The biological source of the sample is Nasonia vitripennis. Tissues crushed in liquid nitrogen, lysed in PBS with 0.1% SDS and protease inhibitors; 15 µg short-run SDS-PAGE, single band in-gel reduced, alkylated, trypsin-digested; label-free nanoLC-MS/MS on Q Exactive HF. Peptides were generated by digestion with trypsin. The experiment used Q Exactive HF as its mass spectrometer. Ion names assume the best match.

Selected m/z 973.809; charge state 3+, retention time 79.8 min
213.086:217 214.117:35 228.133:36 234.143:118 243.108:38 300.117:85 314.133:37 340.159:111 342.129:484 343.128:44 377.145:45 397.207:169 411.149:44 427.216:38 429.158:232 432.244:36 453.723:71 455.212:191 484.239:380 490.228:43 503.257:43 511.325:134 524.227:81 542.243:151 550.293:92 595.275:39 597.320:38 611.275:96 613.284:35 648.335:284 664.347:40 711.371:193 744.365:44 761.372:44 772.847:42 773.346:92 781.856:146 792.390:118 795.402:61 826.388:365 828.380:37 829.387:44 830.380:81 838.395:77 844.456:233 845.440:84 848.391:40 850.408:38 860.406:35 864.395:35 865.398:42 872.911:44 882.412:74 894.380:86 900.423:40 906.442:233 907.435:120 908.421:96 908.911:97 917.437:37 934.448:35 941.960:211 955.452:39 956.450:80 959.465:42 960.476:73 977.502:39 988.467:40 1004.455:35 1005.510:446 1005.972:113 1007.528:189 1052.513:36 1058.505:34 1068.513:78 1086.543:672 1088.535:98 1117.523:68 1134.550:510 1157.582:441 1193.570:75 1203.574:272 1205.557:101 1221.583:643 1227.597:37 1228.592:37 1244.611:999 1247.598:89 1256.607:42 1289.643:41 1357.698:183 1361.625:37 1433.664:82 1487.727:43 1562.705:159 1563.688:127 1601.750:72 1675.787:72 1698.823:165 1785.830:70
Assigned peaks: int(PD) 213.086 | int(NV) 214.117 | int(IN) 228.133 | y2 234.143 | int(NQ) 243.108 | int(SPD) 300.117 | int(ESP) 314.133 | b3 340.159 | int(PDE) 342.129 | int(FDN) 377.145 | y3 397.207 | int(ESPD) 429.158 | b8++ 453.723 | int(PDEI) 455.212 | y4 484.239 | int(IFDN) 490.228 | b9++ 503.257 | int(PDEIS) 542.243 | b5 550.293 | y5 597.320 | int(PDEISA) 613.284 | b6 664.347 | y6 711.371 | b14-H2O++ 772.847 | b14-NH3++ 773.346 | b14++ 781.856 | b7 792.390 | y7 826.388 | b15-H2O++ 829.387 | b15++ 838.395 | b16-H2O++ 872.911 | b8 906.442 | b17-H2O++ 908.421 | b17-NH3++ 908.911 | b17++ 917.437 | y8-H2O 955.452 | b9-NH3 988.467 | b9 1005.510 | y9 1086.543 | b10-NH3 1117.523 | b10 1134.550 | y10 1157.582 | b11-H2O 1203.574 | b11 1221.583 | y11-NH3 1227.597 | y11-NH3 13C 1228.592 | y11 1244.611 | y12 1357.698 | b13 1433.664 | b14 1562.705 | y14 1601.750 | b15 1675.787 | y15 1698.823 | y16 1785.830
Suggested sequence: TTHPINQNVESPDEISAIFDNISYSK (prob. 99%)
Mods: none | Calculated monoisotopic mass: 2918.3934 Da | Matched intensity: 73% | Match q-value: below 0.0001 | Protein: Aminopeptidase N (A0A7M7QJD4) | Precursor neutral mass: 2918.405 Da